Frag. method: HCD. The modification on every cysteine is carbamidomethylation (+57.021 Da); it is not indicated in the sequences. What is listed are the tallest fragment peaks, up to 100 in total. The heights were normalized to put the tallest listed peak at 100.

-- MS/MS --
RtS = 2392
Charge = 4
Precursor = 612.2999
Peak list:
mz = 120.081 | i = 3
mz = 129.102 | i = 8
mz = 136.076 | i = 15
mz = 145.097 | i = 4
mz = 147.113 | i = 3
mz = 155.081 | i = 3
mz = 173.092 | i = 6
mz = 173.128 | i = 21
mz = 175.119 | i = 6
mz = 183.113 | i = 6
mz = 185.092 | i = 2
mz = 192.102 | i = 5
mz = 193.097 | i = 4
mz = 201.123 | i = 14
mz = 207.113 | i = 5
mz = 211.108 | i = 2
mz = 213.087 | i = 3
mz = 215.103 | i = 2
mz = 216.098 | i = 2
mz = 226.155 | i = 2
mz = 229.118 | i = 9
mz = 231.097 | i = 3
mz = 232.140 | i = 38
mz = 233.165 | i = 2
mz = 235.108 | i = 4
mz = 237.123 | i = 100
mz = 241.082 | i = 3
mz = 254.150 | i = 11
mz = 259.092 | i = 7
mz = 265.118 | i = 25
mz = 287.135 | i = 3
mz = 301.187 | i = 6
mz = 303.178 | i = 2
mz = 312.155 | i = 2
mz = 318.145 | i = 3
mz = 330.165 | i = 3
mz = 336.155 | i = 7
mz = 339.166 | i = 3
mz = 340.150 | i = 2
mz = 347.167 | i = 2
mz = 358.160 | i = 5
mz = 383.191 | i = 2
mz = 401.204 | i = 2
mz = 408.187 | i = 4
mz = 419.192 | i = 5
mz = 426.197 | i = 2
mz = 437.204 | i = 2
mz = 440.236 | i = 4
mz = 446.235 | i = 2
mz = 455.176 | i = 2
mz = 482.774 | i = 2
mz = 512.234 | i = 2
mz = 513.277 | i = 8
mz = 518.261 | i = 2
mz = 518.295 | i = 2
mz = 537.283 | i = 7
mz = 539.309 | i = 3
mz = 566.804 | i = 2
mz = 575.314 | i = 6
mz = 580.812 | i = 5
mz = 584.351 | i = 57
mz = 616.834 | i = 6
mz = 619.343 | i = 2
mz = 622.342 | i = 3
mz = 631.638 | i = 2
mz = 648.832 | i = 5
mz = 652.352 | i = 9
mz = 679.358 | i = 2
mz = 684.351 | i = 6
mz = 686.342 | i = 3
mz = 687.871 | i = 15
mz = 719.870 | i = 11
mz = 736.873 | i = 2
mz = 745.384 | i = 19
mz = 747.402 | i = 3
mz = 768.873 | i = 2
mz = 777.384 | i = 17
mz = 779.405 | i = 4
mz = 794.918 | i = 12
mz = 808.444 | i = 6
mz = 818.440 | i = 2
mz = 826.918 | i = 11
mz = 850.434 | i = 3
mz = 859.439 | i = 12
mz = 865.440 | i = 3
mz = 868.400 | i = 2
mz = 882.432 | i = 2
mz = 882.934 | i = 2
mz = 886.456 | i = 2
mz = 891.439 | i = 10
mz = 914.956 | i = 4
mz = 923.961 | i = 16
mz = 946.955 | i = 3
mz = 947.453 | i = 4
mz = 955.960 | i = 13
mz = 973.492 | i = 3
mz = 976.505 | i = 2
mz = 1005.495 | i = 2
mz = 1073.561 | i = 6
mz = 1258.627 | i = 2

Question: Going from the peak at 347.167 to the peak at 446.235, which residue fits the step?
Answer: It works out to 99.068, which fits valine (V) (residue mass 99.068).

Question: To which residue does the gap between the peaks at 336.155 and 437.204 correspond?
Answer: The spacing comes out at 101.049. That corresponds to threonine (T), residue mass 101.048.

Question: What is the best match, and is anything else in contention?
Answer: TYATVEEVDAAM(+15.99)NARPHKVDGR 0.99

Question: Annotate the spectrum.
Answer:
237.12  a(2)
232.14  y(2)
265.12  b(2)
173.13  int TV-CO
745.38  y(14)-CH4SO++
777.38  y(14)++
923.96  y(17)-CH4SO++
687.87  y(13)-CH4SO++
136.08  immonium Y
201.12  int TV
955.96  y(17)++
794.92  y(15)-CH4SO++
859.44  y(16)-CH4SO++
826.92  y(15)++
719.87  y(13)++
891.44  y(16)++
229.12  int VE
652.35  y(12)-CH4SO++
336.16  b(3)
259.09  int EE
684.35  y(12)++
175.12  y(1)
616.83  y(11)-CH4SO++
575.31  y(10)++
173.09  int AT
808.44  y(7)
183.11  int TV-H2O
358.16  int VEE
207.11  int YA-CO
419.19  b(4)-H2O
648.83  y(11)++
145.10  int AT-CO
235.11  int YA
947.45  y(17)-NH3++
973.49  y(18)-CH4SO++
318.15  b(3)-H2O
241.08  int EE-H2O
231.10  int EE-CO
946.96  y(17)-H2O++
155.08  int AT-H2O
330.17  int TVE
340.15  int VEE-H2O
882.93  y(16)-H2O++ iso1
518.30  y(9)++
312.16  int TVE-H2O
1005.50  y(18)++
868.40  b(16)++
347.17  y(3)
768.87  y(14)-NH3++
482.77  y(8)++
446.24  y(4)
215.10  int VD
401.20  int ATVE
882.43  y(16)-H2O++
211.11  int VE-H2O
566.80  y(10)-NH3++
518.26  b(5)-H2O
437.20  b(4)

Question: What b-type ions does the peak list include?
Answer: b2, b3, b4 and b16.

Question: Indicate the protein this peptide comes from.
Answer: Heterogeneous nuclear ribonucleoprotein A1 (HNRNPA1, P09651), residues 61 to 82; the same sequence is also encoded elsewhere (other genes: 1).

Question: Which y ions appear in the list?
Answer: y1, y2, y3, y4, y7, y8, y9, y10, y11, y12, y13, y14, y15, y16, y17 and y18.

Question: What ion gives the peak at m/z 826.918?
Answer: The annotation at m/z 826.918 is y(15)++, which stands for the last 15 residues (VDAAMNARPHKVDGR), charge 2+.